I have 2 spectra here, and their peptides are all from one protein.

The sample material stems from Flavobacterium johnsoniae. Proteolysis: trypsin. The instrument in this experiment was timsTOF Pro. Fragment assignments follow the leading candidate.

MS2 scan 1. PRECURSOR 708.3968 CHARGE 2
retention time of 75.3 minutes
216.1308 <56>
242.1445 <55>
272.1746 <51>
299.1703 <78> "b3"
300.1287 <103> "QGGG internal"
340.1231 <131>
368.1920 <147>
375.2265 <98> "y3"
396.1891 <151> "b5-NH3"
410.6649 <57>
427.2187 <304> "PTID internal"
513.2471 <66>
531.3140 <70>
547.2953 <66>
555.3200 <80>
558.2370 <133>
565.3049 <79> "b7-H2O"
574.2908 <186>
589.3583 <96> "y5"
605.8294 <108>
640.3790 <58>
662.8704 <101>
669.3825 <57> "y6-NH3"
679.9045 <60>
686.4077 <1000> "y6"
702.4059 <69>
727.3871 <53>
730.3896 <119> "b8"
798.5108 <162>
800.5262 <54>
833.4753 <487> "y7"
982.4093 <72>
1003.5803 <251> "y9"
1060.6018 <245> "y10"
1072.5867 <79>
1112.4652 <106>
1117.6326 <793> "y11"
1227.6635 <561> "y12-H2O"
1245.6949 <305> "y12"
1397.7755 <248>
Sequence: GLQGGGLFPTIDIK (very high, 99%)

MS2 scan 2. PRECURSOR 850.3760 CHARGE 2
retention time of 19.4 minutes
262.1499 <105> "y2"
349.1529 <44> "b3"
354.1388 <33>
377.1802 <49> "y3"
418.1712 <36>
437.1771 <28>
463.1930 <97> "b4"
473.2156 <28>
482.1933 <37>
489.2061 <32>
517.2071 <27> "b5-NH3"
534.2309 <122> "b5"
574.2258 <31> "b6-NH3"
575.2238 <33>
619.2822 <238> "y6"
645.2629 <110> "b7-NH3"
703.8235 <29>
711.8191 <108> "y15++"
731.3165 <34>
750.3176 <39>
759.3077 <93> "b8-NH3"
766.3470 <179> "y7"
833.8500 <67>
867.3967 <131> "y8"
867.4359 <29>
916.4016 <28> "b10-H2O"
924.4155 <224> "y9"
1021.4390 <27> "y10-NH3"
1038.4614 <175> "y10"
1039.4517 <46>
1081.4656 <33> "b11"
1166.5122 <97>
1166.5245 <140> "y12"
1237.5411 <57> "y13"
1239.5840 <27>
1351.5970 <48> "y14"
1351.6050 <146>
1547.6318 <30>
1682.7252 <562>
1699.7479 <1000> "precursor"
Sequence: YNANAGANGTFGGQDSR (very high, 99%)

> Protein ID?
TonB-dependent transporter Oar-like beta-barrel domain-containing protein (Fjoh_3841, A5FD66).

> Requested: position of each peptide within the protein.
YNANAGANGTFGGQDSR (158-174), GLQGGGLFPTIDIK (452-465).

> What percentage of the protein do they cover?
31 of its 1105 residues (3%).